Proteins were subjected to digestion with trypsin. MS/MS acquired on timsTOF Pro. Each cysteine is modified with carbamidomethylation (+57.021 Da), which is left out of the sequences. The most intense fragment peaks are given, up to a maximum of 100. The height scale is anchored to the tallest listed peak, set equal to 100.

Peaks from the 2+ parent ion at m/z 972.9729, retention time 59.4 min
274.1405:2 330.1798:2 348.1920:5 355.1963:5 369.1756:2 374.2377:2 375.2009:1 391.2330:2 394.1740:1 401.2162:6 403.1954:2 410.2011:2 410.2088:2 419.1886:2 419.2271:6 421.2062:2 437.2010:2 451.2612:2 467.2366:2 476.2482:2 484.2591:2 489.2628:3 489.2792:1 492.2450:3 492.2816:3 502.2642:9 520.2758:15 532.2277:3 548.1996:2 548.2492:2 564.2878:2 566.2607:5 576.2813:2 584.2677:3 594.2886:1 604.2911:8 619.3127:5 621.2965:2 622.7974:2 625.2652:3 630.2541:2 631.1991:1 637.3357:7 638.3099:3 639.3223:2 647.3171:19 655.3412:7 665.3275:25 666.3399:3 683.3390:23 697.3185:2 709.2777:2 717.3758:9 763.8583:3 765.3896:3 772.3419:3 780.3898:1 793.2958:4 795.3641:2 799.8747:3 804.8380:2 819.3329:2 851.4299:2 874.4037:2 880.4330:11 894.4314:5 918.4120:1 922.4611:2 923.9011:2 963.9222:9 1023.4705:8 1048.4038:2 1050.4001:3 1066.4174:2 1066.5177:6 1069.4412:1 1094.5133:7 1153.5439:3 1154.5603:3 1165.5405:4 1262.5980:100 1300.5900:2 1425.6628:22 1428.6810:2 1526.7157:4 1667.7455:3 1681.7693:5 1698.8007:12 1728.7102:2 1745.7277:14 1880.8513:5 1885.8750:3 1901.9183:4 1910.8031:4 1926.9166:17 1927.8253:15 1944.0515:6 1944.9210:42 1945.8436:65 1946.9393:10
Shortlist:
* FVTATYPAAEEQADYIR - 99%
Molecular formula: C88H129N21O29
Theoretical neutral mass: 1943.9265 Da
Mass error: +2.4 ppm
Share of listed intensity explained: 52%
Bond coverage: 12 of 16
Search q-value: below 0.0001
Measured neutral mass: 1943.931 Da
Residues the ladder does not order: F1-V2, A13-D14, Y15-R17
Annotated peaks: 451.2612: y3 | 637.3357: y5 | 765.3896: y6 | 894.4314: y7 | 1023.4705: y8 | 1094.5133: y9 | 1165.5405: y10 | 1262.5980: y11 | 1425.6628: y12 | 1526.7157: y13 | 763.8583: y13++ | 1698.8007: y15 | 348.1920: b3 | 419.2271: b4 | 520.2758: b5 | 683.3390: b6 | 780.3898: b7 | 851.4299: b8 | 922.4611: b9 | 619.3127: y5-H2O | 622.7974: y11-H2O++ | 1681.7693: y15-NH3 | 330.1798: b3-H2O | 401.2162: b4-H2O | 502.2642: b5-H2O | 665.3275: b6-H2O | 391.2330: a4 | 492.2816: a5 | 655.3412: a6 | 1944.9210: parent | 274.1405: int. TAT | 369.1756: int. PAAE | 403.1954: int. YPAA | 437.2010: int. TATY